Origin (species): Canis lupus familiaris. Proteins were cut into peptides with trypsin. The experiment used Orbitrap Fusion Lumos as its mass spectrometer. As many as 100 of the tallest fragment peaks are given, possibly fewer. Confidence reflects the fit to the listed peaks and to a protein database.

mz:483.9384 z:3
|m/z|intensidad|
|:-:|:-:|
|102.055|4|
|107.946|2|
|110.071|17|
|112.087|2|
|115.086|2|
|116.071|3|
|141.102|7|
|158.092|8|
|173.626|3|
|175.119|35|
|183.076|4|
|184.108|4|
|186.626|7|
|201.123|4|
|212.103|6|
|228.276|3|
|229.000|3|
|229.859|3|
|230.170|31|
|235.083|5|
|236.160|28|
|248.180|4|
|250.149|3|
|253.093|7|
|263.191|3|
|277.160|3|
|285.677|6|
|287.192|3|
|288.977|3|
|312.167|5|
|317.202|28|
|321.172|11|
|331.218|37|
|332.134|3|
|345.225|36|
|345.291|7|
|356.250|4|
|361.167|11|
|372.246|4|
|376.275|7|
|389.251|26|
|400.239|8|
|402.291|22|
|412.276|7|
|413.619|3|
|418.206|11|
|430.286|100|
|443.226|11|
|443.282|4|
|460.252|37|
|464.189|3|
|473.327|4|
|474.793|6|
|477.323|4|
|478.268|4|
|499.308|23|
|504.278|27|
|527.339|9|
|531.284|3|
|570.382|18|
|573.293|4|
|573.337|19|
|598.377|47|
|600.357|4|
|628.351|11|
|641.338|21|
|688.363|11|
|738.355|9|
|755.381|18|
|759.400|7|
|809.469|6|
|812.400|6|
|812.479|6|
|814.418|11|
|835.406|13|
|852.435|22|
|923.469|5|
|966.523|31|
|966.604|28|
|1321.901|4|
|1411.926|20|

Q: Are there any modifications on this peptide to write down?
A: Yes. What should be reported: a TMT 6/10/11-plex tag on the N-terminus.

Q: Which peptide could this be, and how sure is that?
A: (tmt)-SLPAPNHDTLR
ID confidence: confident, 99%

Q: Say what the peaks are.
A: 175.119 is y1 | 389.251 is y3 | 504.278 is y4 | 641.338 is y5 | 321.172 is y5++ | 755.381 is y6 | 852.435 is y7 | 923.469 is y8 | 317.202 is b1 | 430.286 is b2 | 527.339 is b3 | 598.377 is b4 | 809.469 is b6 | 531.284 is b8++ | 158.092 is y1-NH3 | 312.167 is y5-H2O++ | 738.355 is y6-NH3 | 835.406 is y7-NH3 | 418.206 is y7-NH3++ | 412.276 is b2-H2O | 573.293 is b9-NH3++ | 402.291 is a2 | 570.382 is a4 | 478.268 is parent-NH3+++ | 184.108 is int PN-CO | 212.103 is int PN | 253.093 is int HD | 464.189 is int PNHD | 110.071 is imm. H | 112.087 is imm. R-NH3 | 230.170 is intact tag